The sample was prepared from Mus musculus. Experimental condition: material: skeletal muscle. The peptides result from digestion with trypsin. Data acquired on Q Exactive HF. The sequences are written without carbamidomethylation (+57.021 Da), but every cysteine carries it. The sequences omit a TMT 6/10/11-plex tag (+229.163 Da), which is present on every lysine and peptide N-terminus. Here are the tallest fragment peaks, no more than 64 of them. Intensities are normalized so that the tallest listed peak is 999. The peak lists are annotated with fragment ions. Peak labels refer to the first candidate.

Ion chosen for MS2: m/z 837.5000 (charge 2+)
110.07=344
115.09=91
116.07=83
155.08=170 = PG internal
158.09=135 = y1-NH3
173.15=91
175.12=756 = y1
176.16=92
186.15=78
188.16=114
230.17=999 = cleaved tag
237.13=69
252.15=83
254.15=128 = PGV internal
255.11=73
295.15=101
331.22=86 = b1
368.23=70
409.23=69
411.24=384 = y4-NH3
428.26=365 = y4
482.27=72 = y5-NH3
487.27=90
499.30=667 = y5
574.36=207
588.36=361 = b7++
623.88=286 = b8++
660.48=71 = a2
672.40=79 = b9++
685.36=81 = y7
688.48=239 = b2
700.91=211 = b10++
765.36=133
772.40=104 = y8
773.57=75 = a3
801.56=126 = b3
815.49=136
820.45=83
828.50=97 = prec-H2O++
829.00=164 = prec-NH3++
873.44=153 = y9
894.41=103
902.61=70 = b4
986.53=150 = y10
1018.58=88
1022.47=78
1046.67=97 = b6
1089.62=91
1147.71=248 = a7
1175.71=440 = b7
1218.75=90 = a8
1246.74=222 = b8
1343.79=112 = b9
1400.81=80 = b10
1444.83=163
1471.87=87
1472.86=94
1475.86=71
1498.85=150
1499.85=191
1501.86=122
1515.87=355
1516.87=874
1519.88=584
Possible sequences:
#1 TKLTSGEAPGVR (strong, 90%)
PTMs: only the fixed ones
Molecular formula: C67[13C]8H130N18[15N]2O22
Calculated mass: 1672.9878 Da
Mass error: -1.4 ppm
Explained intensity: 59%
Cleavages seen: 11 of 11
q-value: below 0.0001
Protein: Titin (Ttn, A2ASS6)
Organism: Mus musculus
Order taken from the database: none